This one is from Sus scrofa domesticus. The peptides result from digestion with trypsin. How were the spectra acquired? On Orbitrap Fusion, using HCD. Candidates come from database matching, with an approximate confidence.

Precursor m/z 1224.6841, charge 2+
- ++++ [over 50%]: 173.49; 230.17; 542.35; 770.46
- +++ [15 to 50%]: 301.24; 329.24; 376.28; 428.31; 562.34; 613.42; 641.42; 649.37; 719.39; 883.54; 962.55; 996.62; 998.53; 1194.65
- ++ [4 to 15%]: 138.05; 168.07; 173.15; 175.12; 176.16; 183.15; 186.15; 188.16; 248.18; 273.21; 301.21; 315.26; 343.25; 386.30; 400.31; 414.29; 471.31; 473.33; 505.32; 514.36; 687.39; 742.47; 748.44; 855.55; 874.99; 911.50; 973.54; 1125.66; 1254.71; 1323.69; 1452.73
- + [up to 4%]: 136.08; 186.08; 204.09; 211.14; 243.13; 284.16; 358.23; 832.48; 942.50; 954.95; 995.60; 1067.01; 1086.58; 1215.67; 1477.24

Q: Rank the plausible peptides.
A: [TMT6plex]-VVNVEIIEEPVSYVSGEK[TMT6plex] [confident, 99%]

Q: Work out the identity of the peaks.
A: Y immonium 136.08 | whole tag 230.17 | int EI 243.13 | int PVS 284.16 | a1 301.24 | b1 329.24 | y1 376.28 | a2 400.31 | b2 428.31 | y2 505.32 | a3 514.36 | b3 542.35 | y3 562.34 | a4 613.42 | b4 641.42 | y4 649.37 | a5 742.47 | y5 748.44 | b5 770.46 | a6 855.55 | b6 883.54 | y6 911.50 | b7 996.62 | y7 998.53 | b8 1125.66 | y9 1194.65 | prec-H2O++ 1215.67 | b9 1254.71 | y10 1323.69 | y11 1452.73